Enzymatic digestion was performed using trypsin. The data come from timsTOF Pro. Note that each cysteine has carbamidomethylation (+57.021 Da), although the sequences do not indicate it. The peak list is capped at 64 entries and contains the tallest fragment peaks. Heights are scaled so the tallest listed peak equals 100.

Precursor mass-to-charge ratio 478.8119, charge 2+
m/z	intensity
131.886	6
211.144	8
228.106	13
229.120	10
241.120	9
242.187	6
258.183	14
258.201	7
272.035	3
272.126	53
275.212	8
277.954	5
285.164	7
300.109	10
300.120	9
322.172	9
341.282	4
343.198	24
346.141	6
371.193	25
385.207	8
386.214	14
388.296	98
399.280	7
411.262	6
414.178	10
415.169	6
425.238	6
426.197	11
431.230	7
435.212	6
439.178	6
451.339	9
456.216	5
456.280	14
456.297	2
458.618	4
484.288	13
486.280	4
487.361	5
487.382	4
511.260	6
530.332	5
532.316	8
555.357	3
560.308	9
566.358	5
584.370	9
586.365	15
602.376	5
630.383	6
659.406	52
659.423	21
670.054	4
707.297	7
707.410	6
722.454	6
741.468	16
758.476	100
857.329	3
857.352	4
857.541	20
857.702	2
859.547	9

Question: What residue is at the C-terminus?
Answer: K, lysine.

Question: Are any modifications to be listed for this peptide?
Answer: No, none.

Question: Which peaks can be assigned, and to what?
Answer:
y2+ +KK: 275.212
y3+ +L: 388.296
y4+ +V: 487.361
y5+ +D: 602.376
y6+ +G: 659.406
y7+ +V: 758.476
y8+ +V: 857.541
y2-NH3+: 258.183
y5-H2O+: 584.370
int VGD: 272.126
int VVGD: 371.193
int GDVL: 385.207
int DVLK: 456.280

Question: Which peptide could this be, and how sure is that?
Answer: VVVGDVLKK (confidence 99%)

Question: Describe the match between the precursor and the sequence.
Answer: Referenced to the computed m/z of 478.8106, the error is +2.7 ppm.

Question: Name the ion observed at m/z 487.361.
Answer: The peak at m/z 487.361 comes from y4+, that is, the last 4 residues (VLKK), charge 1+.

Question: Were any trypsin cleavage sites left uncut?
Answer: The missed-cleavage count is 1, with no cut after K8.

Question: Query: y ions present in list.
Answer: y2, y3, y4, y5, y6, y7 and y8.